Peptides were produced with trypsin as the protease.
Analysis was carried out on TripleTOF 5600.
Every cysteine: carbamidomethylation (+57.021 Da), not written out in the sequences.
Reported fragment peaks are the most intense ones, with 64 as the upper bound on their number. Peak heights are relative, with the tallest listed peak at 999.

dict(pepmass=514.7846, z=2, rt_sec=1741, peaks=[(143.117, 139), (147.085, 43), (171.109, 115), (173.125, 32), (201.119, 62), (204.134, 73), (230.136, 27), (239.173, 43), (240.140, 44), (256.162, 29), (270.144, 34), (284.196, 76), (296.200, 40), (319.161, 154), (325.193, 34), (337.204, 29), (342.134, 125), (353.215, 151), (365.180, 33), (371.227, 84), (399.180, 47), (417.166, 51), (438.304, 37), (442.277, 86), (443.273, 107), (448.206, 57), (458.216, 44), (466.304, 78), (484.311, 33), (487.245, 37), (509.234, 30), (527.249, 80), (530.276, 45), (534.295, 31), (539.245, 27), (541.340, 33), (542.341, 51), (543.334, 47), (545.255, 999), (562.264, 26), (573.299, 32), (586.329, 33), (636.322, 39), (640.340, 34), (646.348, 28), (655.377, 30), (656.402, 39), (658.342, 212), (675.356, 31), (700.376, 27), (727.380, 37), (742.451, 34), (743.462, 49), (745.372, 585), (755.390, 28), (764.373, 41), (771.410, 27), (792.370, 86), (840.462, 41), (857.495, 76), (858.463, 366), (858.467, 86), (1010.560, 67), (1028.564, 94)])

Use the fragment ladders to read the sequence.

Charge 2+ and m/z 514.7846 put the neutral mass of the precursor at 1027.555 Da.

y series, reading in from the C-terminus, initial value water plus a proton (19.018):
y2 204.134: +185.116 = tentatively G + K, order unknown
y3 319.161: +115.027 = D
y4 448.206: +129.045 = E
y5 545.255: +97.049 = P
y6 658.342: +113.087 = L/I
y7 745.372: +87.030 = S
y8 858.463: +113.091 = L/I
Last y ion to whole peptide (MH+): 170.10 = tentatively A + V, or G + L/I, order unknown

b ions: N-terminus first, starting mass one proton (1.007):
b2 171.109: +170.102 = tentatively A + V, or G + L/I, order unknown
b3 284.196: +113.087 = L/I
b4 371.227: +87.031 = S
b5 484.311: +113.084 = L/I

Together the steps give [170.102 Da]LSLPED[185.116 Da], with each open stretch written as its mass. Leu and Ile weigh the same, so both are written L.

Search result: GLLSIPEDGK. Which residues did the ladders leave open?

GL weighs 170.106, for the gap of 170.102.
GK weighs 185.116, for the gap of 185.116.
Total: 1027.555 Da calculated, 1027.555 Da from the precursor.

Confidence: very high
Ion assignments: 204.134 is y2; 319.161 is y3; 448.206 is y4; 545.255 is y5; 658.342 is y6; 745.372 is y7; 858.463 is y8; 171.109 is b2; 284.196 is b3; 371.227 is b4; 484.311 is b5; 527.249 is y5-H2O; 353.215 is b4-H2O; 466.304 is b5-H2O; 143.117 is a2; 1028.564 is p